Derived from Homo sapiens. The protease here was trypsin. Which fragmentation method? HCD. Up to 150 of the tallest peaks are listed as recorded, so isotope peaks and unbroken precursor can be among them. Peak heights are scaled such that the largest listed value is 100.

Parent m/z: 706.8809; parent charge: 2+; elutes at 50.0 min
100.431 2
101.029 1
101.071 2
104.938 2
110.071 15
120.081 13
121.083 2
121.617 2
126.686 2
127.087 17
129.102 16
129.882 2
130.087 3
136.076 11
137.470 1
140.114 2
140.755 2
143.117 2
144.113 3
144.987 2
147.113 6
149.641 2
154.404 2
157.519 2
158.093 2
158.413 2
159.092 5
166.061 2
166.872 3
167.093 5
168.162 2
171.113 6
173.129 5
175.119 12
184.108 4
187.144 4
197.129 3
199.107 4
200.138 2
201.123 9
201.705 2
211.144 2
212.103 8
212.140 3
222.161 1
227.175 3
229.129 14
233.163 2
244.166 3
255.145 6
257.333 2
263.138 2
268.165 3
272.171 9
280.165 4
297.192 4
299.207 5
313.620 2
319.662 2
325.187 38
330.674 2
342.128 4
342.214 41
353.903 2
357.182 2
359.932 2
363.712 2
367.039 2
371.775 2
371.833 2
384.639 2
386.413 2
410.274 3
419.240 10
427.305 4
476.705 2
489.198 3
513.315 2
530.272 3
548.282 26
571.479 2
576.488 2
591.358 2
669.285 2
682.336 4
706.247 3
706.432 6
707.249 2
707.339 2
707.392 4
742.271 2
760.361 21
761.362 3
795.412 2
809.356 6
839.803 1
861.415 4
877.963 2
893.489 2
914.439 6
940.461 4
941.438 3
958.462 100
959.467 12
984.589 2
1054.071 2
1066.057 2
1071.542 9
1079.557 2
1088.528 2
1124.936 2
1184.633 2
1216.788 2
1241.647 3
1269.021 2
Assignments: 175.12 y1 +R; 272.17 y2 +P; 419.24 y3 +F; 548.28 y4 +E; 760.36 y6 +PD; 861.42 y7 +T; 958.46 y8 +P; 1071.54 y9 +L; 1184.63 y10 +L; 1241.65 y11 +G; 229.13 b2 +[+43.0058]-KG; 342.21 b3 +L; 158.09 y1-NH3; 255.15 y2-NH3; 530.27 y4-H2O; 941.44 y8-NH3; 212.10 b2-NH3; 325.19 b3-NH3; 144.11 a1; 143.12 int. GL-CO; 171.11 int. GL; 199.11 int. PT; 211.14 int. LP; 227.18 int. LL; 342.13 int. PDE; 489.20 int. PDEF; 120.08 imm F; 121.08 imm F isotope; 761.36 y6 isotope; 959.47 y8 isotope
Match: [+43.0058]-KGLLPTPDEFPR
Estimated probability: 95%
PTMs: carbamylation on the N-terminus | Precursor mass error: +0.9 ppm | Cleavages seen: 10 of 11 | Protein match: pre-mRNA 3' end processing protein WDR33 (WDR33, Q9C0J8) | Protein positions: 1161-1172 | Precursor neutral mass: 1411.747 Da | Residues whose order the peaks leave open: P7-D8